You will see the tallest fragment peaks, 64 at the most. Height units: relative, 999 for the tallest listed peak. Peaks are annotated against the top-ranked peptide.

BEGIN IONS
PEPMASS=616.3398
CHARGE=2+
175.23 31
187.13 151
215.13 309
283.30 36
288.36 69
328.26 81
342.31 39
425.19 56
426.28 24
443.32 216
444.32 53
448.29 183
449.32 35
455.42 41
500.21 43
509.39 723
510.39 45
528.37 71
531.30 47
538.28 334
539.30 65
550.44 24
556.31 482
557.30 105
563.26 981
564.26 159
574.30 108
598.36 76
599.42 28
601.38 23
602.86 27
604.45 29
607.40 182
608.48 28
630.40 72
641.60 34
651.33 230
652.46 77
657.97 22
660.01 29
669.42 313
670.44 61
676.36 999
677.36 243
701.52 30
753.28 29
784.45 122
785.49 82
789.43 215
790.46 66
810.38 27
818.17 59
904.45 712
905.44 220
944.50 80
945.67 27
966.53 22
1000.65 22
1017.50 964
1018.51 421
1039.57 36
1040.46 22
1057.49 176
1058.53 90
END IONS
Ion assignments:
ion	m/z
y1 +R	175.23
y3 +C(cam)I	448.29
y4 +D	563.26
y5 +I	676.36
y6 +L	789.43
y7 +D	904.45
y8 +I	1017.50
y8++	509.39
b2 +TI	215.13
b3 +I	328.26
b4 +D	443.32
b5 +L	556.31
b6 +I	669.42
b7 +D	784.45
b8 +C(cam)	944.50
b9 +I	1057.49
b4-H2O	425.19
b5-H2O	538.28
b6-H2O	651.33
b9-H2O	1039.57
a2	187.13
a5	528.37
parent-H2O++	607.40
b4 isotope	444.32
y3 isotope	449.32
b5-H2O isotope	539.30
b5 isotope	557.30
y4 isotope	564.26
b6-H2O isotope	652.46
b6 isotope	670.44
y5 isotope	677.36
y6 isotope	790.46
y7 isotope	905.44
b8 isotope	945.67
y8 isotope	1018.51
b9-H2O isotope	1040.46
b9 isotope	1058.53
Call: TIIDLIDC(cam)IR (prob. 0.99)
Modifications: carbamidomethylation on C8
Calculated mass: 1230.6642 Da
Precursor error: +0.7 ppm
Explained intensity: 89%
Cleavages seen: 8 of 9
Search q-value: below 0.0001
Order not shown by the fragments: T1-I2

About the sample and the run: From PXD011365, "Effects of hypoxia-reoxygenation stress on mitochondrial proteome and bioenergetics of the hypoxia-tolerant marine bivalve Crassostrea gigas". The specimen is from Magallana gigas. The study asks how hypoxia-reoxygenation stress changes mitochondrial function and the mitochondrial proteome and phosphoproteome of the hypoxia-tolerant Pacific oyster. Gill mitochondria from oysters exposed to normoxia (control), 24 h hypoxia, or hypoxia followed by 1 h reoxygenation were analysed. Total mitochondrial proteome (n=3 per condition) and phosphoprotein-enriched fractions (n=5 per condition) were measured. Recorded for this sample: material: gill mitochondria; extract: phosphoprotein-enriched mitochondrial proteins. Peptides were generated by digestion with trypsin. Fragment tolerance: 0.5 m/z.